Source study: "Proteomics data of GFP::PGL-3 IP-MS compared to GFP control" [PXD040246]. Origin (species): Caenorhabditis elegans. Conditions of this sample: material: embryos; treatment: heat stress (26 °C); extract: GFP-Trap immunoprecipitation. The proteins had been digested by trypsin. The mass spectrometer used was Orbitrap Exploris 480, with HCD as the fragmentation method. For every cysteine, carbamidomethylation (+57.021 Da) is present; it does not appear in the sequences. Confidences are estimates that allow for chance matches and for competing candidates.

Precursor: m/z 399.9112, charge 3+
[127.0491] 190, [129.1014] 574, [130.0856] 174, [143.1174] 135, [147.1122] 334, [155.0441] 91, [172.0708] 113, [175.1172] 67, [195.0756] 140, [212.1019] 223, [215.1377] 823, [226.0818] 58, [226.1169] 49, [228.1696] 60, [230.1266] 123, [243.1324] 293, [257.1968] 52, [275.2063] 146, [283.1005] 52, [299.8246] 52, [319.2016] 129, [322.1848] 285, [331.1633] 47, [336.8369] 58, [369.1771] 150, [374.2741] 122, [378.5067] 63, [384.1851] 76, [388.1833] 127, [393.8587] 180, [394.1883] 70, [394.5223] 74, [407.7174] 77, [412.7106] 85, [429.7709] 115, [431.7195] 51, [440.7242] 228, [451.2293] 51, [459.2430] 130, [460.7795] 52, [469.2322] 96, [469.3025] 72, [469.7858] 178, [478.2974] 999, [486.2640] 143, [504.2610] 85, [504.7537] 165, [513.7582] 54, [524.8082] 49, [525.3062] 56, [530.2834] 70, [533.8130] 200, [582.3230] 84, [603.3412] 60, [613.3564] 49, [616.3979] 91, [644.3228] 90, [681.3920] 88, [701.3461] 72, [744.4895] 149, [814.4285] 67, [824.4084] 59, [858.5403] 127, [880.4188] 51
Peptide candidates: {"IEPNKEIVKK": "99%"}
Calculated mass: 1196.7129 Da
Error: -0.9 ppm
Share of listed intensity explained: 55%
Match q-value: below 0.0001
From protein: Activator of Hsp90 ATPase AHSA1-like N-terminal domain-containing protein (ahsa-1, Q93168)
Location: 269-278
Organism: Caenorhabditis elegans
Observed mass: 1196.712 Da
Fragment ions: {"129.1014": "y1-18", "130.0856": "y1-17", "147.1122": "y1", "212.1019": "int PN", "215.1377": "a2", "228.1696": "int VK", "243.1324": "b2", "257.1968": "y2-18", "275.2063": "y2", "319.2016": "y8(3+)", "374.2741": "y3", "429.7709": "y7(2+)", "469.7858": "y8-17(2+)", "478.2974": "y8(2+)", "533.8130": "y9-18(2+)", "582.3230": "b5", "616.3979": "y5", "681.3920": "int PNKEIV", "744.4895": "y6", "858.5403": "y7"}